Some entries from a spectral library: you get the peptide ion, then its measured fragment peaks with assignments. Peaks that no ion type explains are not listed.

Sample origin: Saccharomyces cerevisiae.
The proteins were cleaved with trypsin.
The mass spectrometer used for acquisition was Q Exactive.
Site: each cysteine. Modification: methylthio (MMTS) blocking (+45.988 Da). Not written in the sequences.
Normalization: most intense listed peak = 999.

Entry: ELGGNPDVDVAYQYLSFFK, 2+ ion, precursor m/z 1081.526
213.086	388	internal-PD
215.139	339	a2
225.123	231	b2-H2O
228.134	69	internal-LGG
229.092	411	internal-GGN
243.133	55	b2
282.144	193	b3-H2O
294.181	278	y2
312.154	203	internal-PDV
339.166	133	b4-H2O
426.196	328	internal-NPDV
427.181	499	internal-PDVD
441.248	162	y3
443.226	53	a5
453.206	229	b5-H2O
454.193	199	b5-NH3
471.218	214	b5
526.247	123	internal-PDVDV
528.281	456	y4
597.289	138	internal-PDVDVA
641.366	229	y5
764.354	55	b8-H2O
804.427	320	y6
932.484	236	y7
1095.552	432	y8
1166.580	718	y9
1265.650	306	y10
1380.678	789	y11
1479.740	290	y12
1594.769	173	y13
1691.834	999	y14
Chance of being right: 99%